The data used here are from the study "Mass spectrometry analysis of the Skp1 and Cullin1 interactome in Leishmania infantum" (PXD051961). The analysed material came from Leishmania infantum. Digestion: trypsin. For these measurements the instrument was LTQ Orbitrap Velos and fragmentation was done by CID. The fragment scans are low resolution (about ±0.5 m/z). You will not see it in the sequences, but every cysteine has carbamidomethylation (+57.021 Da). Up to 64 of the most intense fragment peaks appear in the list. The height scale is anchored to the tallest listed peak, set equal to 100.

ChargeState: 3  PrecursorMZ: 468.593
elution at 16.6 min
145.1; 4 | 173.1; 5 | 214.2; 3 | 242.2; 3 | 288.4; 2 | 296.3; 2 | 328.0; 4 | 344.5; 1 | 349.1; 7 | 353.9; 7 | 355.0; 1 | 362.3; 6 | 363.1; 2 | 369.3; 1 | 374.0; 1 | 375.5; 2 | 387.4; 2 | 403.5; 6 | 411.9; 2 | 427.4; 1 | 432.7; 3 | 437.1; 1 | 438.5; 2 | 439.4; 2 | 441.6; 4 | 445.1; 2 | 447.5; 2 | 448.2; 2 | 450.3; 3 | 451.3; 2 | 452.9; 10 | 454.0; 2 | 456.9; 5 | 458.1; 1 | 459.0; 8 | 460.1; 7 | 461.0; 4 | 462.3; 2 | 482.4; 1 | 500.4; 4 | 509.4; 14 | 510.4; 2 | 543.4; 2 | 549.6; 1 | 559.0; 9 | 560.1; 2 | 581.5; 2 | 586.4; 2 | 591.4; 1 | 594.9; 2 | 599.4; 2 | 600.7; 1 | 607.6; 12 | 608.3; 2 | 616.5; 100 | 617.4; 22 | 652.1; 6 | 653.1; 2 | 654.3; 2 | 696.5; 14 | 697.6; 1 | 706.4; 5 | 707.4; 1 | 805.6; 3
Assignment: TADVLVVN(+0.98)GHHIK - 98%
Modifications: deamidation on N8; Explained intensity: 56%; Cleavages seen: 7 of 12; Measured neutral mass: 1402.757 Da; Stretches of unproven order: N8-K13
Annotation:
b2: 173.1
y2-H2O: 242.2
b3: 288.4
y6^2: 353.9
b4: 387.4
y7^2: 403.5
y8^2: 452.9
b5: 500.4
y9^2: 509.4
y10^2: 559.0
b6: 599.4
y11-H2O^2: 607.6
y11^2: 616.5
y12^2: 652.1
y6: 706.4
y6+i: 707.4
y7: 805.6